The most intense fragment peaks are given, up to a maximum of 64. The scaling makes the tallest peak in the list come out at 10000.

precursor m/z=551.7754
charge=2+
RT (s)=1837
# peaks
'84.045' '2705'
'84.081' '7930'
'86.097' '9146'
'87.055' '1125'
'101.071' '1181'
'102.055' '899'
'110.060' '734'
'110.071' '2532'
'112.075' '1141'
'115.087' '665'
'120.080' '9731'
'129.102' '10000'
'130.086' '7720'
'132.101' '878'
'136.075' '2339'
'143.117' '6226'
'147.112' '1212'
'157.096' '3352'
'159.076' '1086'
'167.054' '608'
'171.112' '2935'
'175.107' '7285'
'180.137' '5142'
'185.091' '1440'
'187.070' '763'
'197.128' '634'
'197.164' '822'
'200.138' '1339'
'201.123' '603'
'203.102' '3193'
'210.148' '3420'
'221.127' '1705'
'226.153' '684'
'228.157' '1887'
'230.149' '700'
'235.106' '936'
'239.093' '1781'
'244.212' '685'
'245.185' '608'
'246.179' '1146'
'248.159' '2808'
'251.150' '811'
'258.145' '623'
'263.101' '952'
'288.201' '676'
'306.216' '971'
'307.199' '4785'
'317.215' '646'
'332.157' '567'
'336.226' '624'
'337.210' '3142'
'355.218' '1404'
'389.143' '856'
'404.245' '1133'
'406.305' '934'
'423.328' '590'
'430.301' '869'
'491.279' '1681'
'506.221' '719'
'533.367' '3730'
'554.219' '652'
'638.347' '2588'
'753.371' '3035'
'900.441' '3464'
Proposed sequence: TTFDFSGVTK, probability 0.99
PTMs: none
Molecular formula: C50H75N11O17
Explained intensity: 44%
Cleavages seen: 7 of 9
Protein: Leucine-rich repeat-containing protein 51 (LRRC51, Q96E66)
Residues: 157-166
Residues whose order the peaks leave open: G7-V8
Peak identities:
84.081: immonium K-NH3
120.080: immonium F
129.102: y1-H2O
130.086: y1-NH3
147.112: y1
175.107: a2
185.091: b2-H2O
203.102: b2
230.149: y2-H2O
248.159: y2
258.145: internal-GVT
332.157: b3-H2O
404.245: y4
491.279: y5
638.347: y6
753.371: y7
900.441: y8

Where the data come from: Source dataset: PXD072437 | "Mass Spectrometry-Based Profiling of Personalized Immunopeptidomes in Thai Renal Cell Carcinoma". Sample species: Homo sapiens. Immunopeptidomes of renal cell carcinoma tumours from 13 patients were profiled to find tumour-specific HLA class I ligands and neoantigens. Patient exome sequencing gave personalised protein databases. Peptides were identified by database search and de novo sequencing, and each tumour's peptides were fractionated and run as a fraction series. The sample: material: kidney tumour tissue; clinical group: renal cell carcinoma; extract: HLA class I immunopeptides (W6/32 immunoprecipitation); fraction: 2. The peptides were measured without protease digestion. The instrument in this experiment was Q Exactive HF.